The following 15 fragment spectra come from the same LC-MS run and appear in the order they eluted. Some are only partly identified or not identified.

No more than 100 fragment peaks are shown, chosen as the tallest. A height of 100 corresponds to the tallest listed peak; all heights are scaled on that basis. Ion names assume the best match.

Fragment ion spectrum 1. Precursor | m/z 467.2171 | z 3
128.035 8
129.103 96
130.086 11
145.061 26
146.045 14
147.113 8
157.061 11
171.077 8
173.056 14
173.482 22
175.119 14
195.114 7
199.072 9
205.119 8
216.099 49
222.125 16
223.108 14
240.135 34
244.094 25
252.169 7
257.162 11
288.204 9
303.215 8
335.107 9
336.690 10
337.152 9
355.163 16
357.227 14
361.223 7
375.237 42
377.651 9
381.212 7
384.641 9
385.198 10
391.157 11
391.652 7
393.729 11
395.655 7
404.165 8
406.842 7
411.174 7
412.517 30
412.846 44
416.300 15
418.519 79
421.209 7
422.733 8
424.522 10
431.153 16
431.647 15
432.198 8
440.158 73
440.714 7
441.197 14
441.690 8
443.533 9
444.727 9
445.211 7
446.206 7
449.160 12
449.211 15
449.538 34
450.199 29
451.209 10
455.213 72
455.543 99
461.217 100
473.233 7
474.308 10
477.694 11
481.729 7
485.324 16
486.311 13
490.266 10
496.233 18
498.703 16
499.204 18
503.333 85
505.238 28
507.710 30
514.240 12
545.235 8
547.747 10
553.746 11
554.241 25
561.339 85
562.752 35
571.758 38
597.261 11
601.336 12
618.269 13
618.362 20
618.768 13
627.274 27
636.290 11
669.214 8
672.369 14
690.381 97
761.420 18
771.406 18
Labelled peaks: {"147.113": "y1 +K", "303.215": "y2 +R", "416.300": "y3 +I", "503.333": "y4 +S", "252.169": "y4^2", "618.362": "y5 +D", "514.240": "y8^2 +E[Cation:Ca]EI", "571.758": "y9^2 +D", "669.214": "b5", "335.107": "b5^2", "391.652": "b6^2 +I", "449.160": "b7^2 +D", "627.274": "b10^2 +SIR", "129.103": "y1-H2O", "130.086": "y1-NH3", "485.324": "y4-H2O", "486.311": "y4-NH3", "601.336": "y5-NH3", "505.238": "y8-H2O^2", "562.752": "y9-H2O^2", "240.135": "b2-H2O", "355.163": "b3-H2O", "440.158": "b7-H2O^2", "618.269": "b10-H2O^2", "618.768": "b10-NH3^2", "461.217": "p-H2O^3", "357.227": "int. SIR"}
Call: EKDEEIDSIRK and a calcium ion in place of two protons (+37.947 Da), position not fixed by the fragments
ID confidence: 0.90
Other possibilities: none
Neutral mass: 1398.629 Da

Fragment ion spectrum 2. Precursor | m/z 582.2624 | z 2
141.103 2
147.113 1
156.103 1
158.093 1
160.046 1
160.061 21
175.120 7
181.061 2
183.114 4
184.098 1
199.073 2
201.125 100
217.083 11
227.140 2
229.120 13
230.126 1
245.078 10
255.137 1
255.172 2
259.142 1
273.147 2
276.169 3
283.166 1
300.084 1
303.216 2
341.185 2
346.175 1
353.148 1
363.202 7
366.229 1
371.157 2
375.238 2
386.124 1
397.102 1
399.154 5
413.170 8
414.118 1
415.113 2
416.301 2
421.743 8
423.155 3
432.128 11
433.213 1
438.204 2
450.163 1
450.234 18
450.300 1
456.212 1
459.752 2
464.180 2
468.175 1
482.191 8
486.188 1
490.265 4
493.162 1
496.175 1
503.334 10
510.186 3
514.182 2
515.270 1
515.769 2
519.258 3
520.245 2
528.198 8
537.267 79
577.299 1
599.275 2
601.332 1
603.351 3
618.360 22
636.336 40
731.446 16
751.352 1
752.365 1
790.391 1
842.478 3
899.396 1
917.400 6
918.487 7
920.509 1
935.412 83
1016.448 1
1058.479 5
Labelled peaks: {"175.120": "y1 +R", "276.169": "y2 +T", "363.202": "y3 +S", "450.234": "y4 +S", "537.267": "y5 +S", "636.336": "y6 +V", "935.412": "y9 +D[Dehydrated]SD", "229.120": "b2 +DL", "413.170": "b4 +D[Dehydrated]S", "528.198": "b5 +D", "158.093": "y1-NH3", "259.142": "y2-NH3", "346.175": "y3-NH3", "519.258": "y5-H2O", "520.245": "y5-NH3", "917.400": "y9-H2O", "510.186": "b5-H2O", "201.125": "a2", "300.084": "int. D[Dehydrated]SD", "399.154": "int. D[Dehydrated]SDV", "230.126": "b2+i"}
Call: DLD[Dehydrated]SDVSSSTR
ID confidence: 0.60
Other possibilities: DLDSD[Dehydrated]VSSSTR, probability 0.15; DLDS[Dehydrated]DVSSSTR, probability 0.10
These differ only in where the modification sits.
Neutral mass: 1162.510 Da

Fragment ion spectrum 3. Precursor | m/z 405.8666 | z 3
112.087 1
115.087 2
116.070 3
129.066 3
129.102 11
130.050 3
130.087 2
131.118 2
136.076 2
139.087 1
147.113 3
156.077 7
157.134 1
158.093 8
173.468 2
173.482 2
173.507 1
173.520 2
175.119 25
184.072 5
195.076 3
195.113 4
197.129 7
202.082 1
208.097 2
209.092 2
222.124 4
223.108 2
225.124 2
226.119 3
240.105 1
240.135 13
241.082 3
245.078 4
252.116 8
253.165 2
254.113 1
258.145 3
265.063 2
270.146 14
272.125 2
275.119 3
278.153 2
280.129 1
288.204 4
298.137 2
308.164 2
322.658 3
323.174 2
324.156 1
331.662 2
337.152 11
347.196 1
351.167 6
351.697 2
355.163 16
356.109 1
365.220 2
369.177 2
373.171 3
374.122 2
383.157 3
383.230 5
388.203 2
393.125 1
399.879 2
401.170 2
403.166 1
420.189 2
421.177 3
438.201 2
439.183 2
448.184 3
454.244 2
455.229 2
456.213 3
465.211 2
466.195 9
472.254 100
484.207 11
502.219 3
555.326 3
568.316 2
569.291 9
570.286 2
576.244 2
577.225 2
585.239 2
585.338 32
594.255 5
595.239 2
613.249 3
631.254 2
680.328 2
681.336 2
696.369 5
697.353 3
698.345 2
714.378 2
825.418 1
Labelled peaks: {"175.119": "y1 +R", "288.204": "y2 +I", "472.254": "y4 +D[Dehydrated]S", "585.338": "y5 +I", "714.378": "y6 +E", "258.145": "b2 +EK", "373.171": "b3 +D", "502.219": "b4 +E", "631.254": "b5 +E", "421.177": "b7^2 +ID[Dehydrated]", "158.093": "y1-NH3", "454.244": "y4-H2O", "455.229": "y4-NH3", "568.316": "y5-NH3", "696.369": "y6-H2O", "697.353": "y6-NH3", "825.418": "y7-H2O", "240.135": "b2-H2O", "355.163": "b3-H2O", "484.207": "b4-H2O", "613.249": "b5-H2O", "245.078": "int. DE", "356.109": "int. DEE-H2O", "374.122": "int. DEE", "112.087": "imm. R-NH3"}
Call: EKDEEID[Dehydrated]SIR
ID confidence: 0.75
Other possibilities: EKDEEIDS[Dehydrated]IR, probability 0.15
These differ only in where the modification sits.
Neutral mass: 1214.578 Da

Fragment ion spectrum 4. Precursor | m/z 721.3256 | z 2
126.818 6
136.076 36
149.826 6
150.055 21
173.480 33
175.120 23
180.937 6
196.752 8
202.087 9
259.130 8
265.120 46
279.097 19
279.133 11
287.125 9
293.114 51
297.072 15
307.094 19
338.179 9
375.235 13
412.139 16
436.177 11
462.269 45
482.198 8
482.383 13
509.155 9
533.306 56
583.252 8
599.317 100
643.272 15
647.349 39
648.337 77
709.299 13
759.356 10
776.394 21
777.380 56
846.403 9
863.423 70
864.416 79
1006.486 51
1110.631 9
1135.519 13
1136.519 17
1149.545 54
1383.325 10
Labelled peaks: {"175.120": "y1 +R", "375.235": "y3 +SL", "462.269": "y4 +S", "533.306": "y5 +A", "647.349": "y6 +N", "776.394": "y7 +E", "863.423": "y8 +S", "1006.486": "y9 +E[Methyl]", "1149.545": "y10 +E[Methyl]", "293.114": "b2 +YE", "436.177": "b3 +E[Methyl]", "846.403": "y8-NH3", "265.120": "a2", "259.130": "int. E[Methyl]E[Methyl]-CO", "287.125": "int. E[Methyl]E[Methyl]", "136.076": "imm. Y"}
Call: YEE[Methyl]E[Methyl]SENASSLR
ID confidence: 0.90
Other possibilities: none
Chemical formula: C59H92N16O26 | Neutral mass: 1440.637 Da | Residues whose order the peaks leave open: Y1-E2, S10-L11

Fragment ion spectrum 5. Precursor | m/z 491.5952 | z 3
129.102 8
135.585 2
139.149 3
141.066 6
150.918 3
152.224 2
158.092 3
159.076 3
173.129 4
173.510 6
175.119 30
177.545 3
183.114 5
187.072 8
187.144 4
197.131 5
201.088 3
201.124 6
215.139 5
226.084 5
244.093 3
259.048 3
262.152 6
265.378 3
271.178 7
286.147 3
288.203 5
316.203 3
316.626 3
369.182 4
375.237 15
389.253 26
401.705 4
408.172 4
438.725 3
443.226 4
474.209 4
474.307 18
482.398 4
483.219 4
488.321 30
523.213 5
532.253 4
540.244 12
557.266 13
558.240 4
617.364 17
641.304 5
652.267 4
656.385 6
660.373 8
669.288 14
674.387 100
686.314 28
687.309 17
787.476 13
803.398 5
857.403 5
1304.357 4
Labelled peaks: {"175.119": "y1 +R", "375.237": "y3 +TV", "474.307": "y4 +V", "617.364": "y5 +E[Methyl]", "674.387": "y6 +G", "787.476": "y7 +L", "443.226": "b4", "557.266": "b5 +N", "686.314": "b6 +E", "158.092": "y1-NH3", "656.385": "y6-H2O", "540.244": "b5-NH3", "669.288": "b6-NH3", "173.129": "int. VT-CO", "183.114": "int. VT-H2O", "201.088": "int. AE", "201.124": "int. VT", "226.084": "int. EN-H2O", "244.093": "int. EN"}
Call: KNAENELGE[Methyl]VTVR
ID confidence: 0.30
Other possibilities: none of these, probability 0.70
Neutral mass: 1471.764 Da

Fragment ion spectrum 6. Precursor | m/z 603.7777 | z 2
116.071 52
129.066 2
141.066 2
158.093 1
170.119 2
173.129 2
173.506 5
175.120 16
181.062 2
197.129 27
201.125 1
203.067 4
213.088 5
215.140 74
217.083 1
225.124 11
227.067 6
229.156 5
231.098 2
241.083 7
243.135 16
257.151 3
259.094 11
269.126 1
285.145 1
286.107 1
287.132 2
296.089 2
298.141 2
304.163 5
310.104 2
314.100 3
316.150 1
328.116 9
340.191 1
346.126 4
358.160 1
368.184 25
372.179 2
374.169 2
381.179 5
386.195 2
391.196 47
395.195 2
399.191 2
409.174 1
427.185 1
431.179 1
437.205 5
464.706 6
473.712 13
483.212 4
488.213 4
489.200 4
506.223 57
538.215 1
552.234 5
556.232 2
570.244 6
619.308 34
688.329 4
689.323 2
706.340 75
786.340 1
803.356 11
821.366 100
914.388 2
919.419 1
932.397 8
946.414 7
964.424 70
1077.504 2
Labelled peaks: {"175.120": "y1 +R", "304.163": "y2 +E", "391.196": "y3 +S", "506.223": "y4 +D", "619.308": "y5 +L", "706.340": "y6 +S", "821.366": "y7 +D", "964.424": "y8 +E[Methyl]", "1077.504": "y9 +L", "243.135": "b2 +EL", "386.195": "b3 +E[Methyl]", "158.093": "y1-NH3", "374.169": "y3-NH3", "488.213": "y4-H2O", "489.200": "y4-NH3", "688.329": "y6-H2O", "803.356": "y7-H2O", "946.414": "y8-H2O", "473.712": "y8-H2O^2", "225.124": "b2-H2O", "368.184": "b3-H2O", "483.212": "b4-H2O", "570.244": "b5-H2O", "215.140": "a2", "173.129": "int. SL-CO", "201.125": "int. SL", "203.067": "int. DS", "217.083": "int. SE", "229.156": "int. LE[Methyl]-CO", "231.098": "int. E[Methyl]D-CO", "241.083": "int. E[Methyl]D-H2O", "257.151": "int. LE[Methyl]", "259.094": "int. E[Methyl]D", "298.141": "int. DSL-H2O", "316.150": "int. DSL", "328.116": "int. E[Methyl]DS-H2O", "346.126": "int. E[Methyl]DS", "372.179": "int. LE[Methyl]D", "431.179": "int. DSLD"}
Call: ELE[Methyl]DSLDSER
ID confidence: 0.90
Other possibilities: none
Chemical formula: C48H79N13O23 | Neutral mass: 1205.541 Da | Residues whose order the peaks leave open: none

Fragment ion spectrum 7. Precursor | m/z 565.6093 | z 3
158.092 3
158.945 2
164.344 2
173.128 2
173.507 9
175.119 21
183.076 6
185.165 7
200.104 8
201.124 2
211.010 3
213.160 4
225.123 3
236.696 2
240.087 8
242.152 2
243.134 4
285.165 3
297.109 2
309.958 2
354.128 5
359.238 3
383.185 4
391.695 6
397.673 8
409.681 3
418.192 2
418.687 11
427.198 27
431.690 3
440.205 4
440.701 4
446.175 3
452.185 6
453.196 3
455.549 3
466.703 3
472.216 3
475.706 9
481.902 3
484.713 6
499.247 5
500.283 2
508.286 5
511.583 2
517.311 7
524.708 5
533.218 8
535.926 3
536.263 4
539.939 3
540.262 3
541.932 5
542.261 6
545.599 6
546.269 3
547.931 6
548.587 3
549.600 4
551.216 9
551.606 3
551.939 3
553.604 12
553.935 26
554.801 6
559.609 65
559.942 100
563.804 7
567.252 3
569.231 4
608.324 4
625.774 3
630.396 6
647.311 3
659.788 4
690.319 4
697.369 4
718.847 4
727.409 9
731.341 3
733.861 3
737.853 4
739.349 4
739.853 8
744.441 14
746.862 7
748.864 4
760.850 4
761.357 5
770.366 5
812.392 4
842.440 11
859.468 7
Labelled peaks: {"175.119": "y1 +R", "359.238": "y3 +AL", "517.311": "y5 +AS", "630.396": "y6 +L", "744.441": "y7 +N", "859.468": "y8 +D", "508.286": "y9^2 +R", "608.324": "y11^2 +AE", "499.247": "y13^3 +LE[Cation:Ca]", "812.392": "y14^2 +Q", "541.932": "y14^3", "200.104": "b2 +AQ", "551.216": "b5 +LE[Cation:Ca]A", "418.687": "b7^2 +ER", "533.218": "b9^2 +DN", "760.850": "b14^2", "158.092": "y1-NH3", "500.283": "y5-NH3", "727.409": "y7-NH3", "842.440": "y8-NH3", "563.804": "y10-H2O^2", "739.349": "y13-H2O^2", "739.853": "y13-NH3^2", "183.076": "b2-NH3", "409.681": "b7-H2O^2", "524.708": "b9-NH3^2", "659.788": "b12-H2O^2", "559.609": "p-H2O^3", "559.942": "p-NH3^3", "242.152": "int. QL", "472.216": "int. AERD", "761.357": "b14^2+i"}
Call: AQLEAERDNLASALR, carrying a calcium ion in place of two protons (+37.947 Da) at an undetermined site
ID confidence: 0.90
Other possibilities: none
Neutral mass: 1693.806 Da

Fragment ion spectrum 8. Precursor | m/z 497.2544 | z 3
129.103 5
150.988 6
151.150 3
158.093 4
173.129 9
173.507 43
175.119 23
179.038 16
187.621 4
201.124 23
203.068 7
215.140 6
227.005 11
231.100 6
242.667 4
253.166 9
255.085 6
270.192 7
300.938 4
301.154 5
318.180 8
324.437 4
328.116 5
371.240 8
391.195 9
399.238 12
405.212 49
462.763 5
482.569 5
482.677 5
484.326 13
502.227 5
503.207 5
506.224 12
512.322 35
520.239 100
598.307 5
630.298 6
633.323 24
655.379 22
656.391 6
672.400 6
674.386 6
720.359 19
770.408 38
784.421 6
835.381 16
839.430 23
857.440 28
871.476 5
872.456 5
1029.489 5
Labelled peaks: {"175.119": "y1 +R", "318.180": "y2 +E[Methyl]", "405.212": "y3 +S", "520.239": "y4 +D", "633.323": "y5 +L", "720.359": "y6 +S", "835.381": "y7 +D", "270.192": "b2 +IR", "399.238": "b3 +E", "512.322": "b4 +L", "655.379": "b5 +E[Methyl]", "770.408": "b6 +D", "857.440": "b7 +S", "158.093": "y1-NH3", "301.154": "y2-NH3", "502.227": "y4-H2O", "503.207": "y4-NH3", "253.166": "b2-NH3", "839.430": "b7-H2O", "371.240": "a3", "484.326": "a4", "173.129": "int. SL-CO", "201.124": "int. SL", "203.068": "int. DS", "231.100": "int. SE[Methyl]"}
Call: IRELE[Methyl]DSLDSE[Methyl]R
ID confidence: 0.90
Other possibilities: none
Chemical formula: C61H104N18O25 | Neutral mass: 1488.741 Da | Residues whose order the peaks leave open: I1-R2

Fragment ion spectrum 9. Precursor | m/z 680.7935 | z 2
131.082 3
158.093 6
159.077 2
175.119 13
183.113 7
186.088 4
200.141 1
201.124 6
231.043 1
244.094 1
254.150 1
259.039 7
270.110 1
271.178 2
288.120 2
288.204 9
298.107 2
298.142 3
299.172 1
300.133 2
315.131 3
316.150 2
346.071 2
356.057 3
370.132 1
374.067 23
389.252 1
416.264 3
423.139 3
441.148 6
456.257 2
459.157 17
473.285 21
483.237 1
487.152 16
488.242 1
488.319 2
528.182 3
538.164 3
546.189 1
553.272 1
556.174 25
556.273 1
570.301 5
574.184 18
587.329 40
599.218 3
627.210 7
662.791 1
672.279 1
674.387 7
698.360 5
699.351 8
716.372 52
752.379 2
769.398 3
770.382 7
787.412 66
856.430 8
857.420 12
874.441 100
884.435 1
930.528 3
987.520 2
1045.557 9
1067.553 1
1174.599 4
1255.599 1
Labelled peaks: {"175.119": "y1 +R", "288.204": "y2 +L", "416.264": "y3 +Q", "473.285": "y4 +G", "587.329": "y5 +N", "716.372": "y6 +E", "787.412": "y7 +A", "874.441": "y8 +S", "987.520": "y9 +L", "259.039": "b2 +C[Carboxymethyl]D[Dehydrated]", "374.067": "b3 +D", "487.152": "b4 +L", "574.184": "b5 +S", "158.093": "y1-NH3", "271.178": "y2-NH3", "456.257": "y4-NH3", "570.301": "y5-NH3", "698.360": "y6-H2O", "699.351": "y6-NH3", "769.398": "y7-H2O", "770.382": "y7-NH3", "856.430": "y8-H2O", "857.420": "y8-NH3", "356.057": "b3-H2O", "556.174": "b5-H2O", "627.210": "b6-H2O", "231.043": "a2", "346.071": "a3", "459.157": "a4", "546.189": "a5", "672.279": "p-NH3^2", "131.082": "int. SA-CO", "159.077": "int. SA", "183.113": "int. LS-H2O", "186.088": "int. GQ", "201.124": "int. LS", "244.094": "int. EN", "270.110": "int. SAE-H2O", "288.120": "int. SAE", "298.142": "int. DLS-H2O", "299.172": "int. GQL", "300.133": "int. NGQ", "315.131": "int. AEN", "316.150": "int. DLS"}
Call: C[Carboxymethyl]D[Dehydrated]DLSAENGQLR
ID confidence: 0.80
Other possibilities: C[Carboxymethyl]DD[Dehydrated]LSAENGQLR, probability 0.10
These differ only in where the modification sits.
Neutral mass: 1359.572 Da

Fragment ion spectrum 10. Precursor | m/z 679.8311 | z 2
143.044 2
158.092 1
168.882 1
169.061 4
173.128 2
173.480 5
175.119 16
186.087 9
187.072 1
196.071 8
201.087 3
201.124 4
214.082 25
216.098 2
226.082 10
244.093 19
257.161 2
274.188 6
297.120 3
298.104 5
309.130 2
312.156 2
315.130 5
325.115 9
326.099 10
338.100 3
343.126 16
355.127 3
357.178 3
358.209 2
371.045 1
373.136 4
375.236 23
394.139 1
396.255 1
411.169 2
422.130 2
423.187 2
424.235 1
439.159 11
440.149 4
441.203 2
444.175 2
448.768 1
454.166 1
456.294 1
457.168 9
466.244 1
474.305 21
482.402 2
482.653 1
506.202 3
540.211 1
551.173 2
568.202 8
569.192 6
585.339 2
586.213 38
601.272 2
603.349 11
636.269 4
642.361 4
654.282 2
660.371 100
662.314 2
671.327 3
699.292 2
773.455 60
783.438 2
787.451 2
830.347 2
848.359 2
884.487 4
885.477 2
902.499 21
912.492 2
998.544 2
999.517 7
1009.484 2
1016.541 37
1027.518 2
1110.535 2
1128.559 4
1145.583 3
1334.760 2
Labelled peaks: {"175.119": "y1 +R", "274.188": "y2 +V", "375.236": "y3 +T", "474.305": "y4 +V", "603.349": "y5 +E", "660.371": "y6 +G", "773.455": "y7 +L", "902.499": "y8 +E", "1016.541": "y9 +N", "1145.583": "y10 +E", "143.044": "b1 +[Formyl]-N", "214.082": "b2 +A", "343.126": "b3 +E", "457.168": "b4 +N", "586.213": "b5 +E", "699.292": "b6 +L", "158.092": "y1-NH3", "257.161": "y2-NH3", "358.209": "y3-NH3", "456.294": "y4-H2O", "585.339": "y5-H2O", "642.361": "y6-H2O", "884.487": "y8-H2O", "885.477": "y8-NH3", "999.517": "y9-NH3", "1128.559": "y10-NH3", "196.071": "b2-H2O", "325.115": "b3-H2O", "326.099": "b3-NH3", "439.159": "b4-H2O", "568.202": "b5-H2O", "569.192": "b5-NH3", "186.087": "a2", "315.130": "a3", "671.327": "p-NH3^2", "169.061": "int. GE-H2O", "173.128": "int. VT-CO", "187.072": "int. GE", "201.087": "int. AE", "201.124": "int. VT", "216.098": "int. EN-CO", "226.082": "int. EN-H2O", "244.093": "int. EN", "355.127": "int. ENE-H2O", "357.178": "int. NEL", "373.136": "int. ENE", "444.175": "int. AENE"}
Call: [Formyl]-NAENELGEVTVR
ID confidence: 0.85
Other possibilities: none of these, probability 0.15
Chemical formula: C55H91N17O23 | Neutral mass: 1357.648 Da | Residues whose order the peaks leave open: none

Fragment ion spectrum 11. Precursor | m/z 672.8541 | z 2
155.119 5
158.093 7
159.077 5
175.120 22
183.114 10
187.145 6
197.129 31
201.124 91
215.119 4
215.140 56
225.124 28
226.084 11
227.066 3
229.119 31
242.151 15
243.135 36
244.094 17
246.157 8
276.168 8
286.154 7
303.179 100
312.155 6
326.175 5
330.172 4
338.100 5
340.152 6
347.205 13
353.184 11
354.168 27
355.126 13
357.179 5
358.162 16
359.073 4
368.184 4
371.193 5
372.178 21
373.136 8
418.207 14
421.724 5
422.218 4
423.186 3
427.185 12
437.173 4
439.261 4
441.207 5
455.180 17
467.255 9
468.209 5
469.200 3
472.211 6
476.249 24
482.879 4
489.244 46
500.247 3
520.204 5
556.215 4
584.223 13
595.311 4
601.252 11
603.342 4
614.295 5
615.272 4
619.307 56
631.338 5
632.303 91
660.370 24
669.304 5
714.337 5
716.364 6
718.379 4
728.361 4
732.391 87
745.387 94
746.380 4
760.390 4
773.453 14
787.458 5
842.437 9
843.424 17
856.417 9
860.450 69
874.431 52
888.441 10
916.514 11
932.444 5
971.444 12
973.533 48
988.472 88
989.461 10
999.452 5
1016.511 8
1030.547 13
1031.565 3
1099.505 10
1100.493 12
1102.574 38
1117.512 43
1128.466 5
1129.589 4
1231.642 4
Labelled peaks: {"175.120": "y1 +R", "276.168": "y2 +T", "347.205": "y3 +A", "476.249": "y4 +E", "619.307": "y5 +E[Methyl]", "732.391": "y6 +L", "860.450": "y7 +Q", "973.533": "y8 +L", "1102.574": "y9 +E", "243.135": "b2 +EL", "372.178": "b3 +E", "158.093": "y1-NH3", "842.437": "y7-H2O", "843.424": "y7-NH3", "421.724": "y7-H2O^2", "422.218": "y7-NH3^2", "225.124": "b2-H2O", "354.168": "b3-H2O", "467.255": "b4-H2O", "595.311": "b5-H2O", "215.140": "a2", "353.184": "int. ELQ-H2O", "371.193": "int. ELQ"}
Call: ELELQLE[Methyl]EATR
ID confidence: 0.90
Other possibilities: none
Chemical formula: C57H97N15O22 | Neutral mass: 1343.694 Da | Residues whose order the peaks leave open: E1-L2

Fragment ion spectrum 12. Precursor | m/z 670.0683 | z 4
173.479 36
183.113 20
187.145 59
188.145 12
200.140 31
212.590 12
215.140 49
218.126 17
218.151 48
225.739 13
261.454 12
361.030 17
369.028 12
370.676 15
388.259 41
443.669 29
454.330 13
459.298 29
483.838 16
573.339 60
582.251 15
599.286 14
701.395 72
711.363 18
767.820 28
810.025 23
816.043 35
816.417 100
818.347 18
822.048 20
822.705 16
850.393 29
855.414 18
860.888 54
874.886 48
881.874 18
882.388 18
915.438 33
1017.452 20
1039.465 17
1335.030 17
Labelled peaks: {"218.151": "y2 +AK", "388.259": "y4 +GL", "459.298": "y5 +A", "573.339": "y6 +N", "701.395": "y8 +GA", "816.417": "y9 +D", "915.438": "y17^2", "215.140": "b2 +LT", "874.886": "b14^2", "1017.452": "b17^2 +LDG", "200.140": "y2-H2O", "850.393": "y16-NH3^2", "187.145": "a2"}
Call: LTQENFDLQHQVQELDGANAGLAK with a calcium ion in place of two protons (+37.947 Da); the site is not settled
ID confidence: 0.40
Other possibilities: none of these, probability 0.60
Neutral mass: 2676.244 Da

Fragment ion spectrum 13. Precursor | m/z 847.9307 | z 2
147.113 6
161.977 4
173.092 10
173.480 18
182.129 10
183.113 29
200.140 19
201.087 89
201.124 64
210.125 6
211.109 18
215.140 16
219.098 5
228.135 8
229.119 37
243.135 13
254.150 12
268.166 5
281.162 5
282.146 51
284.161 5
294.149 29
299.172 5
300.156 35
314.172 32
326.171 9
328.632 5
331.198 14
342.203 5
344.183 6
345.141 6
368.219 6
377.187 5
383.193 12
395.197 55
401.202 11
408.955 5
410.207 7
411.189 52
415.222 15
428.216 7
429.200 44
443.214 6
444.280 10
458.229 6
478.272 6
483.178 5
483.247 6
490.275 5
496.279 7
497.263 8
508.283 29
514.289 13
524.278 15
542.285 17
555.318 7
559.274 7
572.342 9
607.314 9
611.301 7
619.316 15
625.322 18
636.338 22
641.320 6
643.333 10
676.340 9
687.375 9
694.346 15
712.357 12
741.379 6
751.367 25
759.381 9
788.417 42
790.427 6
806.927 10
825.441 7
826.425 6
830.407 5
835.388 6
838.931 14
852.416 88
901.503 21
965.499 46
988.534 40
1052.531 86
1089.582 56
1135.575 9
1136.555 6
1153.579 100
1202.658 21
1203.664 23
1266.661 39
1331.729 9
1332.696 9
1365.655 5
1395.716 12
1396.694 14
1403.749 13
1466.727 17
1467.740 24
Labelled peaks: {"147.113": "y1 +K", "294.149": "y2 +M[Oxidation]", "395.197": "y3 +T", "508.283": "y4 +L", "636.338": "y5 +Q", "751.367": "y6 +D", "852.416": "y7 +T", "965.499": "y8 +I", "1052.531": "y9 +S", "1153.579": "y10 +T", "1266.661": "y11 +L", "1395.716": "y12 +E", "229.119": "b2 +Q[Deamidated]V", "300.156": "b3 +A", "429.200": "b4 +E", "542.285": "b5 +L", "643.333": "b6 +T", "331.198": "y3-CH4SO", "377.187": "y3-H2O", "444.280": "y4-CH4SO", "490.275": "y4-H2O", "572.342": "y5-CH4SO", "619.316": "y5-NH3", "788.417": "y7-CH4SO", "835.388": "y7-NH3", "901.503": "y8-CH4SO", "988.534": "y9-CH4SO", "1089.582": "y10-CH4SO", "1135.575": "y10-H2O", "1136.555": "y10-NH3", "1202.658": "y11-CH4SO", "211.109": "b2-H2O", "282.146": "b3-H2O", "411.189": "b4-H2O", "524.278": "b5-H2O", "625.322": "b6-H2O", "712.357": "b7-H2O", "825.441": "b8-H2O", "826.425": "b8-NH3", "201.124": "a2", "401.202": "a4", "514.289": "a5", "838.931": "p-H2O^2", "173.092": "int. AE-CO", "201.087": "int. AE", "215.140": "int. LT", "243.135": "int. EL", "314.172": "int. AEL", "326.171": "int. ELT-H2O", "344.183": "int. ELT", "345.141": "int. TDQ", "415.222": "int. AELT", "458.229": "int. ITDQ", "1203.664": "y11-CH4SO+i"}
Call: Q[Deamidated]VAELTSITDQLTM[Oxidation]K
ID confidence: 0.98
Other possibilities: none
Chemical formula: C71H123N17O28S | Neutral mass: 1693.847 Da | Residues whose order the peaks leave open: Q1-V2

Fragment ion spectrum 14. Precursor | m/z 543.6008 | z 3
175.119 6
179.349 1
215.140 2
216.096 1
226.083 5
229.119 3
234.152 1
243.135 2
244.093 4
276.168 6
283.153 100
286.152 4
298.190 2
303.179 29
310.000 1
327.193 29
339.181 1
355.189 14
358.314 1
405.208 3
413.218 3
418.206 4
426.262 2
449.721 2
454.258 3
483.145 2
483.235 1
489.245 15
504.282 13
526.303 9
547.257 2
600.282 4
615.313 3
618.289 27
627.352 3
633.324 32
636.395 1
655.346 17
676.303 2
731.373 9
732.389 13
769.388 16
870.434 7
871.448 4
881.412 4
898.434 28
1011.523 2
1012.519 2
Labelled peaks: {"175.119": "y1 +R", "303.179": "y2 +Q", "418.206": "y3 +D", "489.245": "y4 +A", "618.289": "y5 +E", "731.373": "y6 +L", "298.190": "b2 +[Formyl]-IR", "413.218": "b3 +D", "526.303": "b4 +L", "655.346": "b5 +E", "769.388": "b6 +N", "898.434": "b7 +E", "449.721": "b7^2", "1011.523": "b8 +L", "286.152": "y2-NH3", "600.282": "y5-H2O", "881.412": "b7-NH3", "627.352": "a5", "870.434": "a7", "1012.519": "b8+i"}
Call: [Formyl]-IRDLENELEADQR
ID confidence: 0.85
Other possibilities: none of these, probability 0.15
Chemical formula: C66H109N21O27 | Neutral mass: 1627.781 Da | Residues whose order the peaks leave open: I1-R2

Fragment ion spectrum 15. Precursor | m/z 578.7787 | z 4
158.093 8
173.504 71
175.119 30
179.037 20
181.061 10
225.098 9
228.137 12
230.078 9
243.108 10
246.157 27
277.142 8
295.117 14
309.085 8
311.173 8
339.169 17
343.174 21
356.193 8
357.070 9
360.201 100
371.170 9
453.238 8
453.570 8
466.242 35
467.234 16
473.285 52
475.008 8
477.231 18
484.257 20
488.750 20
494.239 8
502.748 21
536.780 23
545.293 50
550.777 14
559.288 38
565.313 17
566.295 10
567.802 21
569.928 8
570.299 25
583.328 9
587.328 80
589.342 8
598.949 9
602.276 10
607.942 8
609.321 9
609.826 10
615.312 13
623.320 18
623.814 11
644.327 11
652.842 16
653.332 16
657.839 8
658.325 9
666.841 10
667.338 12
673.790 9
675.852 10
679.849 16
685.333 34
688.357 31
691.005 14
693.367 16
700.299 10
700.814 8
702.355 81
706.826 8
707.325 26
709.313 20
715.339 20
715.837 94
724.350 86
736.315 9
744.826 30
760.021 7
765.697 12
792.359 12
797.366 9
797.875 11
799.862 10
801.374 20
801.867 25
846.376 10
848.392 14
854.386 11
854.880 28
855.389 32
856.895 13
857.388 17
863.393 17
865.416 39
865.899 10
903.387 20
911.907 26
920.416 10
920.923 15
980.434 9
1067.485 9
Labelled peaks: none
Call: unidentified
Neutral mass: 2311.086 Da

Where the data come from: The specimen is from Mytilus edulis. The study examines a histidine-rich mussel foot protein (mefp-12) and its role in zinc-dependent assembly and curing of mussel adhesive plaques. Gel bands of mussel glue proteins were analysed by proteomics to identify proteins. Digest: trypsin. Measured on Orbitrap Fusion.